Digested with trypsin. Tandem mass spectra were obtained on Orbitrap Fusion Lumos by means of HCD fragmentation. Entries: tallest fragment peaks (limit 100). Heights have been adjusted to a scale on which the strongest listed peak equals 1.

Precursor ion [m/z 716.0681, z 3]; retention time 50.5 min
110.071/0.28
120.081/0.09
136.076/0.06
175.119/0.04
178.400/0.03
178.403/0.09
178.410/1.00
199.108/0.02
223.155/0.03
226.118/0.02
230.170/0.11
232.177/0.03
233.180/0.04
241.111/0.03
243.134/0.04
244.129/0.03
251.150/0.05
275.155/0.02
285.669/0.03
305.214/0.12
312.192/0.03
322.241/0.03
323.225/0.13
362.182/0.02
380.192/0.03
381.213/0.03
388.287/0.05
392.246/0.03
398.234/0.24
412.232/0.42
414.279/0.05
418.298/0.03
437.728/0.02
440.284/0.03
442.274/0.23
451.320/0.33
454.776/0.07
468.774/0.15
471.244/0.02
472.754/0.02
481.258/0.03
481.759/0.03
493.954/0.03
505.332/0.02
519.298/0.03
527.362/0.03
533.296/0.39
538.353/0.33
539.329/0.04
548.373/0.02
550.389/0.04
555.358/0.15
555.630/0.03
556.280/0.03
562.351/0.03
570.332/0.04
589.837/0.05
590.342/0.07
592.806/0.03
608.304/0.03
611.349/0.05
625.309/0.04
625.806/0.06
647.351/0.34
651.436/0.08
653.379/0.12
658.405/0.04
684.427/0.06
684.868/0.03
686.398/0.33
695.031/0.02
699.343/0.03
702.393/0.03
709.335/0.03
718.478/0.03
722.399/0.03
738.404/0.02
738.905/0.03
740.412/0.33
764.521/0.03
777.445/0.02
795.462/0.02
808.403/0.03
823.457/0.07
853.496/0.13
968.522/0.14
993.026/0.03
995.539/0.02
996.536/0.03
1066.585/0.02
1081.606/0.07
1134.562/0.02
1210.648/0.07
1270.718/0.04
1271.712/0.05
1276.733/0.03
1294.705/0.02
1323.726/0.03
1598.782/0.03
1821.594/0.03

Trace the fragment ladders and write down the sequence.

Precursor record: m/z 716.0681 | charge 3+ | neutral mass 2145.182 Da.

y series | from C-terminus | start H2O + H+ (19.018):
y1 451.320: +432.302 = K(+304.21)
y2 538.353: +87.033 = S
y3 653.379: +115.026 = D
y4 740.412: +87.033 = S
y5 853.496: +113.084 = L/I
y6 968.522: +115.026 = D
y7 1081.606: +113.084 = L/I
y8 1210.648: +129.042 = E
y9 1323.726: +113.078 = L/I
Gap between the last y ion and the whole peptide (MH+): 822.46 = a gap (residues unknown)

The b-ion series, read from the N-terminus, with a start of 1.007 (one proton):
b1 442.274: +441.267 = H with the terminal +304.21
b2 555.358: +113.084 = L/I
b3 686.398: +131.040 = M
b4 823.457: +137.059 = H

The peptide in the match is [+304.2071]-HLMHLELDISDSK[+304.2071], at 2145.175 Da by calculation. Telling L from I takes more than these masses.

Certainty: high
Matched peaks:
  110.071 H immonium
  223.155 internal HL-CO
  243.134 internal LE
  251.150 internal HL
  305.214 tag ion
  362.182 internal HLE-H2O
  380.192 internal HLE
  412.232 b4 2+
  414.279 a1
  442.274 b1
  451.320 y1
  468.774 b5 2+
  471.244 internal LELD
  527.362 a2
  533.296 b6 2+
  538.353 y2
  555.358 b2
  589.837 b7 2+
  590.342 b7 2+ isotope
  647.351 b8 2+
  653.379 y3
  658.405 a3
  686.398 b3
  722.399 y4-H2O
  738.404 b10-H2O 2+
  738.905 b10-H2O 2+ isotope
  740.412 y4
  795.462 a4
  823.457 b4
  853.496 y5
  968.522 y6
  1081.606 y7
  1210.648 y8
  1323.726 y9